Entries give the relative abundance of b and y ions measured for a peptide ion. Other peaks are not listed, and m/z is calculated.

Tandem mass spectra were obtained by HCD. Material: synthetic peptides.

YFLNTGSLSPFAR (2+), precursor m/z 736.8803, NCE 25
175.119	30	y1
311.139	87	b2
424.223	19	b3
490.277	38	y4
538.266	23	b4
577.309	45	y5
581.814	49	y11^2
639.314	22	b5
655.349	28	y12^2
690.393	21	y6
777.425	37	y7
834.447	100	y8
935.495	51	y9
983.483	17	b9
1049.537	86	y10
1162.621	52	y11

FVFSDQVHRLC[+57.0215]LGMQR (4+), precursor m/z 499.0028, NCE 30
175.119	14	y1
247.144	24	b2
491.239	10	y4
504.922	12	y12^3
517.273	35	y8^2
533.933	34	y13^3
582.956	100	y14^3
585.803	78	y9^2
604.324	13	y5
615.979	10	y15^3
635.337	39	y10^2
699.366	40	y11^2
756.880	65	y12^2
764.354	11	y6
800.396	92	y13^2
873.930	6	y14^2

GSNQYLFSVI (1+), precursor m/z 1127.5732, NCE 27
387.162	32	b4
550.226	67	b5
663.310	100	b6
810.378	85	b7
897.410	46	b8
996.479	42	b9